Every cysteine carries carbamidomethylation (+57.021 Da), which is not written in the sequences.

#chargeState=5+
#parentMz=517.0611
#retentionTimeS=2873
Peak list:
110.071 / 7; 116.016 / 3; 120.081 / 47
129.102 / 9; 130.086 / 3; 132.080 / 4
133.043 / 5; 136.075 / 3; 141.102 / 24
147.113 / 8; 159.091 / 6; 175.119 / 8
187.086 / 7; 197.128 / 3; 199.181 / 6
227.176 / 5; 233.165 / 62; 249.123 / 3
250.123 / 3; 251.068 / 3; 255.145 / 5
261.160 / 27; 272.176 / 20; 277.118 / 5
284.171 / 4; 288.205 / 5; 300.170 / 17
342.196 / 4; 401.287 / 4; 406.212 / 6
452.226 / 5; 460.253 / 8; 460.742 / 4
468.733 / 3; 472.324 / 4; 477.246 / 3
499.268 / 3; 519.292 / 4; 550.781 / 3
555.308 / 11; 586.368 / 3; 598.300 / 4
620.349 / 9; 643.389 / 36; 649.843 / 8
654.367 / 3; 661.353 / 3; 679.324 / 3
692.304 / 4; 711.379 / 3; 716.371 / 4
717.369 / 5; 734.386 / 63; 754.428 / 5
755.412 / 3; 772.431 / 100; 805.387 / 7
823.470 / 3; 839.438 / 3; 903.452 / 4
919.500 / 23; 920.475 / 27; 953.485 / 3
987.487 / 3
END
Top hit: LAHEFLQNFCAGNQQNQALLHK 0.90
Elemental formula: C113H173N35O33S; Error: +1.4 ppm; Bond coverage: 9 of 21; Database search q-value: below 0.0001; Observed mass: 2580.269 Da; Residues the ladder does not order: L1-F5, A11-Q15, N16-L20
What each peak is:
m/z 147.113: y1
m/z 284.171: y2
m/z 823.470: y7
m/z 661.353: y12++
m/z 598.300: b5
m/z 711.379: b6
m/z 839.438: b7
m/z 953.485: b8
m/z 477.246: b8++
m/z 550.781: b9++
m/z 129.102: y1-H2O
m/z 130.086: y1-NH3
m/z 468.733: b8-NH3++
m/z 110.071: Imm-H
m/z 120.081: Imm-F
m/z 133.043: Imm-C(cam)

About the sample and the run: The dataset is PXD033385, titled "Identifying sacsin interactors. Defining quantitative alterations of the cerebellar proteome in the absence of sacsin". Species listed for the study: Homo sapiens and Mus musculus. The sample: strain: C57BL/6; material: cerebellum; genotype: wild type; extract: whole tissue lysate (8 M urea); method: Orbitrap Exploris 480. Enzymatic digestion was performed using trypsin. Fragmented by HCD.